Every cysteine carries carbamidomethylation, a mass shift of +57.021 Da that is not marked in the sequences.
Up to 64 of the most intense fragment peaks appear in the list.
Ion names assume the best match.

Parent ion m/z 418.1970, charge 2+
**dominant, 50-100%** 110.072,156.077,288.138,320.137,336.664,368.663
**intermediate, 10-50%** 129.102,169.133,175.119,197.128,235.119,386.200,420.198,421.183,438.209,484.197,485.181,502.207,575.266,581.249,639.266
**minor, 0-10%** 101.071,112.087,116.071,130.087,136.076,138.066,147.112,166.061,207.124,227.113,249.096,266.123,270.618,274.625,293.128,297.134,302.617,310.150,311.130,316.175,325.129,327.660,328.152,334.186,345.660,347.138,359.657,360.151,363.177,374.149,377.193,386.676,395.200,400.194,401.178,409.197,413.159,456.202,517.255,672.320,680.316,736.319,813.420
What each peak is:
mz,ion
156.08,y1
227.11,y2
374.15,y3
502.21,y4
639.27,y5
320.14,y5++
736.32,y6
368.66,y6++
197.13,b2
334.19,b3
680.32,b6
138.07,y1-H2O
310.15,y3-CH4SO
438.21,y4-CH4SO
484.20,y4-H2O
485.18,y4-NH3
575.27,y5-CH4SO
288.14,y5-CH4SO++
672.32,y6-CH4SO
336.66,y6-CH4SO++
360.15,y6-NH3++
316.18,b3-H2O
169.13,a2
386.20,prec-CH4SO++
207.12,internal PH-CO
235.12,internal PH
266.12,internal HQ
347.14,internal QM(ox)A
363.18,internal PHQ
413.16,internal HQM(ox)
581.25,internal PHQM(ox)A
101.07,imm Q
110.07,imm H
Plausible peptides:
1) VPHQM(ox)AH (confident, 99%)
Modifications: oxidation on M5
Molecular formula: C35H54N12O10S
Calculated mass: 834.3807 Da
Precursor mass error: -1.4 ppm
Share of listed intensity explained: 79%
Backbone bonds with an ion: 6 of 6
Specificity: one end was not made by the enzyme

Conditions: Derived from Mus musculus. The protein sample was treated with trypsin for digestion.